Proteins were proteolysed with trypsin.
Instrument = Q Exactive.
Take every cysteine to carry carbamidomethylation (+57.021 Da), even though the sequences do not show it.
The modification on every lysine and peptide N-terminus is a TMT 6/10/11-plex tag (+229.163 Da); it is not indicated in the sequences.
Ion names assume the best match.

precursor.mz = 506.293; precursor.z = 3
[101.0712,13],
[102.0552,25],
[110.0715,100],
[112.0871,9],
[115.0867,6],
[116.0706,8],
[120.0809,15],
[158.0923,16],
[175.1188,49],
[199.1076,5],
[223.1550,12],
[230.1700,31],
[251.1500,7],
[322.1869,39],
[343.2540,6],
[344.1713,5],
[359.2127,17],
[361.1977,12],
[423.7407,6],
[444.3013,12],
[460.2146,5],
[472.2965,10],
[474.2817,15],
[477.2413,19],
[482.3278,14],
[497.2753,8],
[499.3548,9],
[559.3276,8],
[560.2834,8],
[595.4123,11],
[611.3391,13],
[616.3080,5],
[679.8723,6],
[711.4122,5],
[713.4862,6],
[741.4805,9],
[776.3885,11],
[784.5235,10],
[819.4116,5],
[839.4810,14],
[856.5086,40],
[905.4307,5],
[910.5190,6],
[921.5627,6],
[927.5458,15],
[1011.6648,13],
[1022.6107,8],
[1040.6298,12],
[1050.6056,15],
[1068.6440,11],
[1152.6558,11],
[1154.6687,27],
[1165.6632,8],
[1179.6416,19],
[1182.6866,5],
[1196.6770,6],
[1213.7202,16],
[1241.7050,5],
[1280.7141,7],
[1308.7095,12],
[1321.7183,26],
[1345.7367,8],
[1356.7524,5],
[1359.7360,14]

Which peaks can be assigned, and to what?
175.1188 is y1 +R, 477.2413 is y4 +NST, 776.3885 is y7 +DAL, 905.4307 is y8 +E, 343.2540 is b1 +L, 499.3548 is b2 +R, 741.4805 is b4 +IE, 856.5086 is b5 +D, 927.5458 is b6 +A, 1040.6298 is b7 +L, 1154.6687 is b8 +N, 1241.7050 is b9 +S, 158.0923 is y1-NH3, 460.2146 is y4-NH3, 482.3278 is b2-NH3, 595.4123 is b3-NH3, 839.4810 is b5-NH3, 910.5190 is b6-NH3, 1022.6107 is b7-H2O, 713.4862 is a4, 102.0552 is immonium E, 112.0871 is immonium R-NH3, 230.1700 is whole tag

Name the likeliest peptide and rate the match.
LRIEDALNSTR
Assignment confidence: 99%

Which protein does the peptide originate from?
Chaperonin GroEL (groEL, Q08854), residues 393 to 403; it is shared, with other genes numbering 4.